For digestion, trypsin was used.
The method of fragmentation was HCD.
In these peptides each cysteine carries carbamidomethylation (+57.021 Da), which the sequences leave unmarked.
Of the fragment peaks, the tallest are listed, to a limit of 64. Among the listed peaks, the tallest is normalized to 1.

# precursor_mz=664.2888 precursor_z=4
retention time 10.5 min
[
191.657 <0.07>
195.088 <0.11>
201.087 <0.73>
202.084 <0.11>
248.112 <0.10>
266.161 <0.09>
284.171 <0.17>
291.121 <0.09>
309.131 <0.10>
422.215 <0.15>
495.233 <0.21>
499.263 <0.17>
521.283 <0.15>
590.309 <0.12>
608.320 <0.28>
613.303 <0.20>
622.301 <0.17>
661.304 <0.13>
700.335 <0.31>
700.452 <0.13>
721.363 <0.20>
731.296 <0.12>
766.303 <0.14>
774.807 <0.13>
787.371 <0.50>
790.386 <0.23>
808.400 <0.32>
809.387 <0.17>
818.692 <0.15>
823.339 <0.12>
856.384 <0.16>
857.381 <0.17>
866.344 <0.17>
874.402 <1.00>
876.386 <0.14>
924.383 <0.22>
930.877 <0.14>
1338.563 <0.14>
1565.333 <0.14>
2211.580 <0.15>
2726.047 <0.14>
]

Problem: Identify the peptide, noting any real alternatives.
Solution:
1. AELNGHVSPSNSDDNNESSSNSQHK (0.99)

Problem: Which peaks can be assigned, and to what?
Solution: 195.088 is int GH | 201.087 is b2 | 202.084 is int SN | 266.161 is y2-H2O | 284.171 is y2 | 309.131 is int NGH | 422.215 is int LNGH | 499.263 is y4 | 613.303 is y5 | 622.301 is b6 | 700.335 is y6 | 721.363 is b7 | 731.296 is y13(2+) | 766.303 is y14-NH3(2+) | 774.807 is y14(2+) | 787.371 is y7 | 790.386 is b8-H2O | 808.400 is b8 | 818.692 is y23(3+) | 856.384 is y8-H2O | 857.381 is y8-NH3 | 866.344 is y16-H2O(2+) | 874.402 is y8

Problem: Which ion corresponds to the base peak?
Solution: The peak at m/z 874.402 belongs to y8, i.e. the last 8 residues (SSSNSQHK), charge 1+.

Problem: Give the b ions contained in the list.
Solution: b2, b6, b7 and b8.